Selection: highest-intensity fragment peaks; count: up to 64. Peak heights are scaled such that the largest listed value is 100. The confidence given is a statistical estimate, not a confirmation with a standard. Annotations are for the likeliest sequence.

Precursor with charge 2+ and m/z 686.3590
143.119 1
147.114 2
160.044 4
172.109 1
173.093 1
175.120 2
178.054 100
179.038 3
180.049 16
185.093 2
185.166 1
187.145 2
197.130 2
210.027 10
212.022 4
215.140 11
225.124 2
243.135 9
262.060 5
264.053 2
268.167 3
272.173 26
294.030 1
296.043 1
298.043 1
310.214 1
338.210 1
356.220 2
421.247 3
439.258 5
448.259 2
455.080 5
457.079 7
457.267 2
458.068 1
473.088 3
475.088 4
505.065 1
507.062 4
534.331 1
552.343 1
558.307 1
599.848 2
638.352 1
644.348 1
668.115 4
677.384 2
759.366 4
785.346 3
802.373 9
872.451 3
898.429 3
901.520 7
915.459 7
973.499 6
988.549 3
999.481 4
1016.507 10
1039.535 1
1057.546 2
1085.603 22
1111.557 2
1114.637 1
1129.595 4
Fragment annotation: y1 175.120 | y2 272.173 | y4 558.307 | y6 802.373 | y7 915.459 | y8 1016.507 | y9 1129.595 | b2 243.135 | b3 356.220 | b4 457.267 | y6-17 785.346 | y7-17 898.429 | y8-17 999.481 | b2-18 225.124 | b3-18 338.210 | b4-18 439.258 | b5-18 552.343 | a2 215.140
Sequences that fit:
1. ELLTLDEK[+43.0058]DPR, probability 0.90
Modifications: carbamylation on K8 | Precursor mass error: -0.5 ppm | Intensity explained: 29% | Source protein: Small ribosomal subunit protein uS4 (RPS9, P46781) | Order taken from the database: E1-L2, D6-E7, K8-D9

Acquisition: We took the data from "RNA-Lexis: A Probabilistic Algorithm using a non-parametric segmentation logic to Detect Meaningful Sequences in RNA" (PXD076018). The sample analysed here came from Homo sapiens. For digestion, trypsin was used. Note that the instrument was Orbitrap Exploris 480. Processing: isotope clusters collapsed and converted to charge 1; other peaks left as measured.